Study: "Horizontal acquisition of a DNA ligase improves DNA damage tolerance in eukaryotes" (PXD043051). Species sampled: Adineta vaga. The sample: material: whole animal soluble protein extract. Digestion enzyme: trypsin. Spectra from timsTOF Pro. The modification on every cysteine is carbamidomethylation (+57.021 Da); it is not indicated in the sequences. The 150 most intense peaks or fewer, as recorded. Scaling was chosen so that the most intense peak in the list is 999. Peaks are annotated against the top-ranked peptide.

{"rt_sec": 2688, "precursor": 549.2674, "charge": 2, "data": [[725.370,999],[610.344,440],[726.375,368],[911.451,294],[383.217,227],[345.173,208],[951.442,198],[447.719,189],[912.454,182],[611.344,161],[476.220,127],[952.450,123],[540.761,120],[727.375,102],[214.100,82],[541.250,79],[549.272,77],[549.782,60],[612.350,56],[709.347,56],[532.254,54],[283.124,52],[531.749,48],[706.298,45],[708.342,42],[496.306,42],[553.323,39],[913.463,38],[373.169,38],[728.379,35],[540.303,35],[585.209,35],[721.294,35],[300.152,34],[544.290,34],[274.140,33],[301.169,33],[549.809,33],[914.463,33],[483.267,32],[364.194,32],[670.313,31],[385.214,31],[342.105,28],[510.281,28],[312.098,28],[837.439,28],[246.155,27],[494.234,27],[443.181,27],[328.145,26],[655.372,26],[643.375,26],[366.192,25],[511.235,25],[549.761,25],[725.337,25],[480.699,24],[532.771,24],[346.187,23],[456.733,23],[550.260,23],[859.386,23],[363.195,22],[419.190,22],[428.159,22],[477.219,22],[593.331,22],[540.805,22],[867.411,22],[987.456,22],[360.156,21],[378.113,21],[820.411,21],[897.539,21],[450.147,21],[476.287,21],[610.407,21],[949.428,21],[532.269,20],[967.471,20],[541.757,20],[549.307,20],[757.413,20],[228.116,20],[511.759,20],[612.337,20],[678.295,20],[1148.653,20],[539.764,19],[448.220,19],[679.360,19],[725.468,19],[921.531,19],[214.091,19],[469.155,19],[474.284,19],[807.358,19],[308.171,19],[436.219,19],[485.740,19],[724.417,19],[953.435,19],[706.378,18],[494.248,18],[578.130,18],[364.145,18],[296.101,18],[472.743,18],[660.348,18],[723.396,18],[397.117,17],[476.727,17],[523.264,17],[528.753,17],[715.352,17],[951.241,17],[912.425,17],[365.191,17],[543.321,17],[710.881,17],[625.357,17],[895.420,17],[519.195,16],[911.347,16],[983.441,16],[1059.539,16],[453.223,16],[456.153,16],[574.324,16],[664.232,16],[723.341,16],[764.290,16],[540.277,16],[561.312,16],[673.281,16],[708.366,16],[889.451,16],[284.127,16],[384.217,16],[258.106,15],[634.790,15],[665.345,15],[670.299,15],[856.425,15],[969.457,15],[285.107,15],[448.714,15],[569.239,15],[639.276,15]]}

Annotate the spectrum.
246.155 is y2 +AR, 383.217 is y3 +H, 496.306 is y4 +I, 553.323 is y5 +G, 610.344 is y6 +G, 725.370 is y7 +D, 363.195 is y7²⁺, 911.451 is y8 +W, 373.169 is b2 +WW, 366.192 is y3-NH3, 708.342 is y7-NH3, 447.719 is y8-NH3²⁺, 345.173 is a2, 540.761 is parent-NH3²⁺, 549.272 is parent²⁺, 308.171 is internal GIH, 384.217 is y3 13C, 448.220 is y8-NH3²⁺ 13C, 611.344 is y6 13C, 612.350 is y6 13C2, 726.375 is y7 13C, 727.375 is y7 13C2, 728.379 is y7 13C3, 912.454 is y8 13C, 913.463 is y8 13C2, 914.463 is y8 13C3

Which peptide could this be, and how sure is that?
WWDGGIHAR
Confidence in the match: high

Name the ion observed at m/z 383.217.
m/z: 383.217 | Ion: y3 | Description: the last 3 residues (HAR), charge 1+

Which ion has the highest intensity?
For m/z 725.370, the assignment is y7: the last 7 residues (DGGIHAR), charge 1+.